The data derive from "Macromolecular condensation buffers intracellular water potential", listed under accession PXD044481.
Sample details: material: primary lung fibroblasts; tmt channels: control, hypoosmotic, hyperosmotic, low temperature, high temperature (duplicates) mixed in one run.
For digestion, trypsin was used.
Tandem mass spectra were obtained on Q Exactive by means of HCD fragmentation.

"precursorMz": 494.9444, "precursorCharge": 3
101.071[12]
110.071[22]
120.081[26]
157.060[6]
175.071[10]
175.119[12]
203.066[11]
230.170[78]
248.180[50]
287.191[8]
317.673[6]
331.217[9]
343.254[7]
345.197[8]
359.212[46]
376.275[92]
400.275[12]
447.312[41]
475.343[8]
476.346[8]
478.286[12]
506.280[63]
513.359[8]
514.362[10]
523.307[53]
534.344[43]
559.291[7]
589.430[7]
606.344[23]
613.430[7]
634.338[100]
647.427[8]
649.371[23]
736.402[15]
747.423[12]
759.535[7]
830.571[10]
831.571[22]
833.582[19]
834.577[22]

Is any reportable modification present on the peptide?
Yes, namely a TMT 6/10/11-plex tag on the N-terminus and a TMT 6/10/11-plex tag on K9.

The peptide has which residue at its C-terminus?
Lysine (K)

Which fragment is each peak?
y1 +K[+229.1629] (376.275); y2 +A (447.312); y3 +S (534.344); y4 +D (649.371); y5 +S (736.402); b1 +[+229.1629]-E (359.212); b2 +F (506.280); b3 +Q (634.338); b4 +L (747.423); a1 (331.217); a2 (478.286); a3 (606.344); internal-SD-CO (175.071); internal-SD (203.066); immonium Q (101.071); immonium F (120.081); whole tag (230.170)

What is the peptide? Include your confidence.
* [+229.1629]-EFQLSDSAK[+229.1629], 99%

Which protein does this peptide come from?
Guanine nucleotide-binding protein subunit alpha-11 (Gna11, P21278), residues 150 to 158.

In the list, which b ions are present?
b1, b2, b3 and b4.

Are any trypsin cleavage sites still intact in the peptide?
It has none.